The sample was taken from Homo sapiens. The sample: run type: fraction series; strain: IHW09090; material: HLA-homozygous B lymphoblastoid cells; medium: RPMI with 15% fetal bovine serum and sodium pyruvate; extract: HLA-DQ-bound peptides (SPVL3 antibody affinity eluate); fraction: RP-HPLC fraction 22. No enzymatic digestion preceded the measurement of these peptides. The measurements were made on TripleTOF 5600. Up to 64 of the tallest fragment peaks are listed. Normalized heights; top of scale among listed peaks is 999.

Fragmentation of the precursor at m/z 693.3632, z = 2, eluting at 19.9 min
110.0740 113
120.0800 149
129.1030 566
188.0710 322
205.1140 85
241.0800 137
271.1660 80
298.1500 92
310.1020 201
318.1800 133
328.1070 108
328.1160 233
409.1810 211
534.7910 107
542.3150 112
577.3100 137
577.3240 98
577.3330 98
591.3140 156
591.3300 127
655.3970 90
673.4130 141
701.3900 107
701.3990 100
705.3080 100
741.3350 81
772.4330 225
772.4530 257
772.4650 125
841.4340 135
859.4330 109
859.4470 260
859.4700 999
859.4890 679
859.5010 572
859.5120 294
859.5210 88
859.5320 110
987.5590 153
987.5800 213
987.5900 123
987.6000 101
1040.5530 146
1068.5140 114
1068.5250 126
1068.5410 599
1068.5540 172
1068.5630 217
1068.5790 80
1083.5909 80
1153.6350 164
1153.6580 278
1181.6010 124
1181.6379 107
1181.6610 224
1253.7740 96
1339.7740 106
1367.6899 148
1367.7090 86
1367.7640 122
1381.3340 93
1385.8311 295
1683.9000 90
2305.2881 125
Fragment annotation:
  318.1800 y2 +LW
  701.3990 y5 +RLN
  772.4530 y6 +A
  859.4700 y7 +S
  987.5800 y8 +K
  241.0800 b2 +(-17.03)-QE
  328.1160 b3 +S
  1068.5410 b10
  1181.6379 b11 +L
  591.3140 b11^2
  310.1020 b3-H2O
  1153.6350 a11
Candidate sequences: {"(-17.03)-QESAKSARLNLW": "very high"}
PTMs: cyclisation to pyroglutamate on the N-terminus; Chemical formula: C61H96N18O19; Calculated monoisotopic mass: 1384.7099 Da; Precursor mass error: +1.4 ppm; Bonds covered: 8 of 11; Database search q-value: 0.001; Protein match: Staphylococcal nuclease domain-containing protein 1 (SND1, Q7KZF4); Position in protein: 882-893; Measured neutral mass: 1384.712 Da